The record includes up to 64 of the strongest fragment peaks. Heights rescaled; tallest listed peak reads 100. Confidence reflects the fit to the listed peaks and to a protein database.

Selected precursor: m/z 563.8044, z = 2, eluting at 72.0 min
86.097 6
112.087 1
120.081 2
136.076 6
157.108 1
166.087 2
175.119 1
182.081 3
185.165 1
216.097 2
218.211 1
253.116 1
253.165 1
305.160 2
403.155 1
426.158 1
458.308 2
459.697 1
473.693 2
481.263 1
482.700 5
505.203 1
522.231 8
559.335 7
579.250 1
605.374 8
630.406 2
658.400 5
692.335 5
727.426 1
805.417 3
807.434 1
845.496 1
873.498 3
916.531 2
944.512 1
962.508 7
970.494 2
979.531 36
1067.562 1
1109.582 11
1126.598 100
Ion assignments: 86.10 (immonium L/I); 112.09 (immonium R-NH3); 120.08 (immonium F); 136.08 (immonium Y); 166.09 (y1); 305.16 (y2-NH3); 481.26 (b8 2+); 505.20 (b4-NH3); 522.23 (b4); 579.25 (b5); 605.37 (y5); 692.34 (b6); 805.42 (b7); 807.43 (y7); 970.49 (y8); 1126.60 (precursor)
Plausible peptides:
* RYSDGLLRF (prob. 99%)
Modifications: none
Chemical formula: C51H79N15O14
Error: +1.0 ppm
Matched intensity: 60%
Backbone bonds with an ion: 7 of 8

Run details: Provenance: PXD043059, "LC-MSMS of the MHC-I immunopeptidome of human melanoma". Material from Homo sapiens was analysed. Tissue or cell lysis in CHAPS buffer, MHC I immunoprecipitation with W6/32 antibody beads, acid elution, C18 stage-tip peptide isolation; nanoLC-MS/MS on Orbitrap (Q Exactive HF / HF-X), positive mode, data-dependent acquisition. The sample: extract: MHC class I immunoprecipitated peptides. The peptides were analyzed without enzymatic digestion.